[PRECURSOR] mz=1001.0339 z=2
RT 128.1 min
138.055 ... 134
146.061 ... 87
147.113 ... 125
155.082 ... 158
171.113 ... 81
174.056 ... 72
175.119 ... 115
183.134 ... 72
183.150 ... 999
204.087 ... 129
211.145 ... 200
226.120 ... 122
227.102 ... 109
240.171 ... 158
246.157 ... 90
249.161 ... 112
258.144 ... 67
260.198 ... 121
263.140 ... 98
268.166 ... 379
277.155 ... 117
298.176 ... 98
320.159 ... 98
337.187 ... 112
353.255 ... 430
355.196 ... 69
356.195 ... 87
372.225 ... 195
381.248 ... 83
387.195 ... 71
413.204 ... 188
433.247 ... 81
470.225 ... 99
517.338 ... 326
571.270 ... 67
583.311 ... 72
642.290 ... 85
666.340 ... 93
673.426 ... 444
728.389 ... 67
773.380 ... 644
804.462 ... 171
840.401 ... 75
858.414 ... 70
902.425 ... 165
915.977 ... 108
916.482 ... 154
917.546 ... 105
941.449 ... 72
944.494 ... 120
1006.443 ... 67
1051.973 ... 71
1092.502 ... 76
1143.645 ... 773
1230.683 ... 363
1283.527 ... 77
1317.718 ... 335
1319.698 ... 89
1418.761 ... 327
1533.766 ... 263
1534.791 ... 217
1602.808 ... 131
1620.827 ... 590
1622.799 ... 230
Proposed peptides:
- IGPISDTSSPELMGVGSLLK [almost certain, 99%]
Mods: none
Molecular formula: C87H149N21O30S
Monoisotopic mass: 2000.0500 Da
Mass error: +1.6 ppm
Explained intensity: 67%
Bonds covered: 15 of 19
Precursor neutral mass: 2000.053 Da
Residues whose order the peaks leave open: P10-E11, G14-V15, G16-L18
Fragment assignments: y1 +K (147.113), y2 +L (260.198), y5 +GSL (517.338), y7 +GV (673.426), y8 +M (804.462), y9 +L (917.546), y11 +PE (1143.645), y12 +S (1230.683), y13 +S (1317.718), y14 +T (1418.761), y15 +D (1533.766), y16 +S (1620.827), y18(2+) +PI (915.977), y19(2+) +G (944.494), b2 +IG (171.113), b3 +P (268.166), b4 +I (381.248), b6 +SD (583.311), b9 +TSS (858.414), y16-18 (1602.808), b7-18 (666.340), b9-18 (840.401), a3 (240.171), a4 (353.255), internal-GP (155.082), internal-PI-28 (183.150), internal-PI (211.145), internal-PE (227.102), internal-GSL (258.144), internal-PIS (298.176), internal-GPIS (355.196), internal-PISD (413.204), y18(2+) M+1 (916.482)

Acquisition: The biological source of the sample is Mus musculus. The digestion used trypsin. Acquired on Q Exactive Plus with HCD.